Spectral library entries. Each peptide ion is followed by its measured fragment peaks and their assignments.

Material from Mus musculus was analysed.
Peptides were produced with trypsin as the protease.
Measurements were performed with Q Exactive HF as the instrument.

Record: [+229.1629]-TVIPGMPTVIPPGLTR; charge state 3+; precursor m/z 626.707
120.08 6,
143.50 6,
155.08 21 [int PG],
171.11 20 [int GL],
175.12 9 [y1],
181.10 57 [int PT-H2O],
199.11 28 [int PT],
226.65 6,
230.17 61 [tag ion],
248.18 9,
255.15 7,
272.17 6 [y5++],
280.17 25 [int PTV-H2O],
298.18 11 [int PTV],
331.22 46 [b1],
346.14 23,
357.01 6,
365.22 8 [int IPPG],
371.36 6,
376.28 8,
402.29 12 [a2],
430.29 100 [b2],
463.31 7,
483.29 7,
515.38 19 [a3],
517.47 6,
543.32 28 [y5],
543.37 87 [b3],
580.35 11,
622.37 8 [y6-H2O],
623.35 21 [y6-NH3],
640.38 81 [y6],
695.42 11,
697.44 78 [b5],
709.29 15,
709.33 10,
753.46 20 [y7],
800.49 25 [a6],
828.48 25 [b6],
860.99 7,
862.49 10
Confidence: almost certain, 99%

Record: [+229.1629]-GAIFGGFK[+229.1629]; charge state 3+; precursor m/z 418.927
120.08 100 [imm(F)],
149.02 18,
176.11 1,
177.10 8 [int FG-CO],
185.13 1 [int AI],
186.62 1,
205.10 2 [int FG],
209.09 1,
211.29 22,
211.29 7,
212.63 2,
230.17 17 [tag ion],
240.15 2,
248.18 2,
255.16 5,
256.15 1,
282.68 1,
287.19 11 [b1],
330.23 24 [a2],
358.23 44 [b2],
376.28 47 [y1],
443.32 14 [a3],
471.31 33 [b3],
523.34 7 [y2],
580.37 4 [y3],
590.39 1 [a4],
618.38 4 [b4],
637.39 14 [y4],
675.40 2 [b5]
Confidence: almost certain, 99%

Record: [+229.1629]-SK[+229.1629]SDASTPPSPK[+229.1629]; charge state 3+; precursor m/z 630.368
136.08 12,
157.10 8 [int PS-CO],
169.10 6,
173.15 3,
175.12 18,
175.16 3,
176.16 11,
185.09 10 [int PS],
188.16 9,
230.17 98 [tag ion],
237.17 9 [y2++],
248.18 14,
250.12 9,
282.15 7 [int PPS],
289.21 6 [a1],
304.03 9,
315.20 4,
317.20 18 [b1],
329.21 12 [y4++],
343.25 14,
360.24 15,
376.28 47 [y1],
377.74 19 [y5++],
388.24 19,
402.77 8,
438.76 71 [b4++],
456.34 11,
473.33 100 [y2],
474.28 8 [b5++],
474.35 6,
477.32 12,
489.36 9,
503.80 26,
508.79 6 [b6-H2O++],
517.80 26 [b6++],
523.31 4,
542.35 4 [y3-H2O],
546.31 10,
550.31 6,
554.32 17,
556.33 11,
559.32 12 [b7-H2O++],
560.36 30 [y3],
568.32 13 [b7++],
570.42 12,
588.36 3,
605.38 12,
613.42 16,
627.40 6,
655.40 6,
657.41 41 [y4],
704.45 7,
722.40 8,
754.47 22 [y5],
783.46 8,
872.54 21,
876.52 18 [b4],
947.56 6 [b5],
1006.59 8 [a6],
1034.59 4 [b6],
1101.65 4,
1102.65 11,
1105.65 6,
1107.64 7
Confidence: almost certain, 99%

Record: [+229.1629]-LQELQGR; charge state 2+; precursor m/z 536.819
158.09 38 [y1-NH3],
168.08 4,
172.11 6,
173.15 7,
175.12 38 [y1],
176.16 4,
186.15 8,
188.16 9,
198.09 4,
212.08 8,
212.09 6,
212.11 4,
212.12 3,
215.11 6 [y2-NH3],
225.12 5,
229.17 6,
230.11 4 [int QE-CO],
230.17 100 [tag ion],
232.14 11 [y2],
240.10 5 [int QE-H2O],
241.08 8,
242.15 16 [int LQ],
258.11 17 [int QE],
283.14 4,
299.06 4,
300.17 4,
315.26 24 [a1],
325.16 7,
326.15 11,
326.17 3,
343.17 9 [y3-NH3],
343.25 39 [b1],
353.18 9 [int QEL-H2O],
354.17 4,
360.20 9 [y3],
360.28 6,
371.19 16 [int QEL],
376.28 4,
428.21 4 [int ELQG],
438.25 3,
443.32 6 [a2],
471.31 45 [b2],
473.28 33 [y4],
481.24 3,
572.36 25 [a3],
599.35 4,
600.36 99 [b3],
602.33 9 [y5],
652.34 4,
685.44 12 [a4],
712.37 5 [y6-H2O],
713.36 10 [y6-NH3],
713.44 24 [b4],
730.38 17 [y6],
730.47 5,
813.50 5 [a5],
841.50 6 [b5],
843.47 14,
897.48 8,
900.49 14,
914.50 13,
915.50 32,
917.51 34,
918.51 35
Confidence: almost certain, 99%